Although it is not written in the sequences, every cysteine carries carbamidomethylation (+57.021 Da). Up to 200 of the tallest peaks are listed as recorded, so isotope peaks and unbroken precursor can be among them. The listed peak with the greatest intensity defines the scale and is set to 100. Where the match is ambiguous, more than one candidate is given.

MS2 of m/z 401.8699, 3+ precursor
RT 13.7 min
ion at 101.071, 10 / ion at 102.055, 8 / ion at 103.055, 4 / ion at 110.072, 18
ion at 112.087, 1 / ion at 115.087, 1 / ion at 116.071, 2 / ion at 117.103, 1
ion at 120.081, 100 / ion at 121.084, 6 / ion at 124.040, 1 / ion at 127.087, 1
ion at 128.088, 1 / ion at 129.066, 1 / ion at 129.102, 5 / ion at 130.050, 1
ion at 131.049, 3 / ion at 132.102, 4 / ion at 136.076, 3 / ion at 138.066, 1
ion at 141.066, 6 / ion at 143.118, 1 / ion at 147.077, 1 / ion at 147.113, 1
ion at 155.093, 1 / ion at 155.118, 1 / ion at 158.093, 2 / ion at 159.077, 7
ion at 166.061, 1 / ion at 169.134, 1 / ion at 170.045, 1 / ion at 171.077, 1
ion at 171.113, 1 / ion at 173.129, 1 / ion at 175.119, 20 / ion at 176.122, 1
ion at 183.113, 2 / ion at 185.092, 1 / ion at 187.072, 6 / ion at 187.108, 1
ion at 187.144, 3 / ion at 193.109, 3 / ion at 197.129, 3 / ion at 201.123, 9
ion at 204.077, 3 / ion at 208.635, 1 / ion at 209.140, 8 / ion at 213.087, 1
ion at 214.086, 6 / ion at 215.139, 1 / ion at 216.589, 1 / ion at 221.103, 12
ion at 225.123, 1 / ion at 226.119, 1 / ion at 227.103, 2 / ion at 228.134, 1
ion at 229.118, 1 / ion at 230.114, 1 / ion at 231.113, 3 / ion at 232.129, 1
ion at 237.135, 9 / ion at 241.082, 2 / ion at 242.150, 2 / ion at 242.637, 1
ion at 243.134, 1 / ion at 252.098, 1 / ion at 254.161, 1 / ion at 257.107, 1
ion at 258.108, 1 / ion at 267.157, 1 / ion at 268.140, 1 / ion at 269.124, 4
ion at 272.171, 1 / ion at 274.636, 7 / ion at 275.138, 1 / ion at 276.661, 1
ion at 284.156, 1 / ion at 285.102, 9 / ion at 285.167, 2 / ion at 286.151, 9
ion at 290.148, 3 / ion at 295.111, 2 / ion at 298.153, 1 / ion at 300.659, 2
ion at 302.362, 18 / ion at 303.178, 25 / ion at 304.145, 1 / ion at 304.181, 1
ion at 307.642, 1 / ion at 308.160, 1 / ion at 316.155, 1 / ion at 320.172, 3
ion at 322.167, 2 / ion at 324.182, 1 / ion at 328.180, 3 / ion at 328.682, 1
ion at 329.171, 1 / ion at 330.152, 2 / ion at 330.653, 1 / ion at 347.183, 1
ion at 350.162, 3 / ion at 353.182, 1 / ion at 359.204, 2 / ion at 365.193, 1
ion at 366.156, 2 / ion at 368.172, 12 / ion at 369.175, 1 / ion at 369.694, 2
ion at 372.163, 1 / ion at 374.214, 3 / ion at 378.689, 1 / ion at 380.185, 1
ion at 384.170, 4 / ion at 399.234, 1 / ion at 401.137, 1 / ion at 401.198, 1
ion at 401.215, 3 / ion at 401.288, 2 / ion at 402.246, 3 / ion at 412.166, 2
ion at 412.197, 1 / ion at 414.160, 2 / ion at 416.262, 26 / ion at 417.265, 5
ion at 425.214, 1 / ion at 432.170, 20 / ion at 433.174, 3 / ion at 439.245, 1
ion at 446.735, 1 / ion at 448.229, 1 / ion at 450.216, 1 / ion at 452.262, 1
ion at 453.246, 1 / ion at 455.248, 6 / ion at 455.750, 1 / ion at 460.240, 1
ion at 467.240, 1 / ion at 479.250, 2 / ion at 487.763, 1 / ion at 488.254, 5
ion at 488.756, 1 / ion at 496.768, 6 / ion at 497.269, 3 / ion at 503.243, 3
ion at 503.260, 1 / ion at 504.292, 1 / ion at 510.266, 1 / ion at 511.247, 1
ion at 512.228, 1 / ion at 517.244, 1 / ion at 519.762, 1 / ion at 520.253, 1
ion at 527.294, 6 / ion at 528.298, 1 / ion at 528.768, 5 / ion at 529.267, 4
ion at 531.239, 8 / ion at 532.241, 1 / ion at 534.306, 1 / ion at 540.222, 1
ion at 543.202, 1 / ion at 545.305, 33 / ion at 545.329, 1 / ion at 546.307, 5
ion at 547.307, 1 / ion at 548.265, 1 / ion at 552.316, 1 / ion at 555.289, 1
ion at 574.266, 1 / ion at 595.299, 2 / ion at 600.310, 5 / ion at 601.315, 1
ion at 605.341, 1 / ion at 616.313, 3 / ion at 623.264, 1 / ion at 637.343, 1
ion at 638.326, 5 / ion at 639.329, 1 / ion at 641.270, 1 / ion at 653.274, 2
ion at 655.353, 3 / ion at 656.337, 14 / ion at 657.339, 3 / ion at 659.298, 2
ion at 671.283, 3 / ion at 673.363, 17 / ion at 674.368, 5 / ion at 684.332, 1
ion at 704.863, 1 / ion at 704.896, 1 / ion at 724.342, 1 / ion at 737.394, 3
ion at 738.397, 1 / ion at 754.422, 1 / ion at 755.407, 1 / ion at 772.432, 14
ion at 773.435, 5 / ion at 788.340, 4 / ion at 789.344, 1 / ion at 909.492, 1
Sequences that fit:
#1 FM[+15.9949]HVQELQR (firm)
Elemental formula: C52H82N16O15S | Calculated mass: 1202.5866 Da | Precursor mass error: +1.0 ppm | Share of listed intensity explained: 67% | Cleavages seen: 8 of 8 | Protein: UDP-N-acetylglucosamine 1-carboxyvinyltransferase (murA, Q5ZX85) | Protein positions: 335-343 | Measured neutral mass: 1202.588 Da | Order taken from the database: none
Peak labels: 101.071 Q immonium; 102.055 E immonium; 110.072 H immonium; 112.087 R-NH3 immonium; 120.081 F immonium; 121.084 F immonium iso1; 158.093 y1-NH3; 175.119 y1; 176.122 y1 iso1; 208.635 y3++; 209.140 int(HV-CO); 215.139 int(EL-CO); 216.589 b3++; 225.123 int(EL-H2O); 228.134 int(VQ); 230.114 int(QE-CO); 231.113 b2-CH4SO; 237.135 int(HV); 242.150 int(LQ); 243.134 int(EL); 257.107 int(M[+15.9949]H-CO); 258.108 int(QE); 285.102 int(M[+15.9949]H); 285.167 y2-H2O; 286.151 y2-NH3; 295.111 b2; 303.178 y2; 304.181 y2 iso1; 328.180 y5-H2O++; 328.682 y5-H2O++ iso1; 330.152 b5++; 330.653 b5++ iso1; 365.193 int(HVQ); 368.172 b3-CH4SO; 369.175 b3-CH4SO iso1; 384.170 int(M[+15.9949]HV); 399.234 y3-NH3; 414.160 b3-H2O; 416.262 y3; 417.265 y3 iso1; 432.170 b3; 433.174 b3 iso1; 446.735 y7-NH3++; 455.248 y7++; 455.750 y7++ iso1; 467.240 b4-CH4SO; 496.768 y8-CH4SO++; 497.269 y8-CH4SO++ iso1; 503.243 a4; 512.228 int(M[+15.9949]HVQ); 519.762 y8-H2O++; 520.253 y8-NH3++; 527.294 y4-H2O; 528.298 y4-H2O iso1; 528.768 y8++; 529.267 y8++ iso1; 531.239 b4; 532.241 b4 iso1; 545.305 y4; 546.307 y4 iso1; 547.307 y4 iso2; 595.299 b5-CH4SO; 655.353 y5-H2O; 656.337 y5-NH3; 657.339 y5-NH3 iso1; 659.298 b5; 673.363 y5; 674.368 y5 iso1; 724.342 b6-CH4SO; 754.422 y6-H2O; 755.407 y6-NH3; 772.432 y6; 773.435 y6 iso1; 788.340 b6; 789.344 b6 iso1; 909.492 y7
Likely interfering peptide: GPVHLTPEQAR/3 at m/z 402.22, with 374.214 y3; 503.260 y4; 504.292 b5; 600.310 y5; 605.341 b6

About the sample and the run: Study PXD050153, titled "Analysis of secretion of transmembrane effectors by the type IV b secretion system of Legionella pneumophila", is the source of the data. Biological source: Legionella pneumophila. Peptides were generated by digestion with trypsin. Spectra from Q Exactive, fragmentation method HCD.